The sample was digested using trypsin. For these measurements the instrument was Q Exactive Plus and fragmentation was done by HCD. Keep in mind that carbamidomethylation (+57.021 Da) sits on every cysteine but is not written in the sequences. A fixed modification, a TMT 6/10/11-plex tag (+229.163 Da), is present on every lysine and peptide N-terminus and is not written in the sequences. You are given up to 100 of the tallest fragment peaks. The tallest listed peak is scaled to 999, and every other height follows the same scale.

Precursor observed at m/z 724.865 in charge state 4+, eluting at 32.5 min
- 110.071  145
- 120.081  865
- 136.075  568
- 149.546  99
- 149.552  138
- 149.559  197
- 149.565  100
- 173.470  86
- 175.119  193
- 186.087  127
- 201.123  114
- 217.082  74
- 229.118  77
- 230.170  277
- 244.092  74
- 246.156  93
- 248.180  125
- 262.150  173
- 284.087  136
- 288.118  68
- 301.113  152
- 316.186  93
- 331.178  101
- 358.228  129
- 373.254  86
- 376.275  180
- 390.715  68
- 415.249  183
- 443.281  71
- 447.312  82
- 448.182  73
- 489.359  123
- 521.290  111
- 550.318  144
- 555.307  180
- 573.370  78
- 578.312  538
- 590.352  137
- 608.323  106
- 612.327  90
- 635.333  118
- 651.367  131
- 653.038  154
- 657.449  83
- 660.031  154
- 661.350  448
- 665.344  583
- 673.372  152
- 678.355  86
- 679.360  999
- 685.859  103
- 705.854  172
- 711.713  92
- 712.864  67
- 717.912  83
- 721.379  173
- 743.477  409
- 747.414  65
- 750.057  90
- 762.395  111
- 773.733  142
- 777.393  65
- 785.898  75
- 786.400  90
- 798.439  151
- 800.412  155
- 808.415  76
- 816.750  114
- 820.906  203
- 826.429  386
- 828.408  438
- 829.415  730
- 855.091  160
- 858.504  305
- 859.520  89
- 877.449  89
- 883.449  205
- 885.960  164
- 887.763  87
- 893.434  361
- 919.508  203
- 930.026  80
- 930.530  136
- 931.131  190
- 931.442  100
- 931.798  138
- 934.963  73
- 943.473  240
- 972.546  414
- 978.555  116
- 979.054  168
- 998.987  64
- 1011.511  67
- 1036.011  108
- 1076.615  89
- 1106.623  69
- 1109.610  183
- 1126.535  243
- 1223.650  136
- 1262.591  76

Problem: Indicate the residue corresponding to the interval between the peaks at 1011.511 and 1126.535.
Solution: Between the peaks lies a gap of 115.024, matching aspartate (D), for which the residue mass is 115.027.

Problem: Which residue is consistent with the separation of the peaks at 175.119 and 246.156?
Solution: The difference is 71.037, which corresponds to alanine (A), residue mass 71.037.

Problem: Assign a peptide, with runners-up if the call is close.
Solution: GAGYTFGQDISEAFNHNN(+0.98)GLTLIAR 0.99

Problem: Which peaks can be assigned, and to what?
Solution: 110.071 is Imm-H; 120.081 is Imm-F; 136.075 is Imm-Y; 175.119 is y1; 186.087 is int(GQ); 201.123 is int(IS); 217.082 is int(SE); 229.118 is int(DI); 230.170 is whole tag; 244.092 is int(QD); 246.156 is y2; 288.118 is int(SEA); 301.113 is int(GQD); 358.228 is b2; 415.249 is b3; 448.182 is int(FGQD); 550.318 is a4; 555.307 is y10++; 573.370 is y5; 578.312 is b4; 612.327 is y11++; 651.367 is a5; 661.350 is b5-H2O; 679.360 is b5; 685.859 is y12++; 712.864 is y13-NH3++; 721.379 is y13++; 743.477 is y7; 777.393 is y14-NH3++; 785.898 is y14++; 786.400 is y14++ iso1; 798.439 is a6; 808.415 is b6-H2O; 820.906 is y15-NH3++; 826.429 is b6; 829.415 is y15++; 858.504 is y8; 877.449 is y16-NH3++; 883.449 is b7; 885.960 is y16++; 934.963 is y17-NH3++; 943.473 is y17++; 972.546 is y9; 998.987 is y18-NH3++; 1011.511 is b8; 1036.011 is y19++; 1109.610 is y10; 1126.535 is b9; 1223.650 is y11

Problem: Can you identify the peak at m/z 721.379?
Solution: The ion y13++ accounts for m/z 721.379: the last 13 residues (AFNHNNGLTLIAR), charge 2+.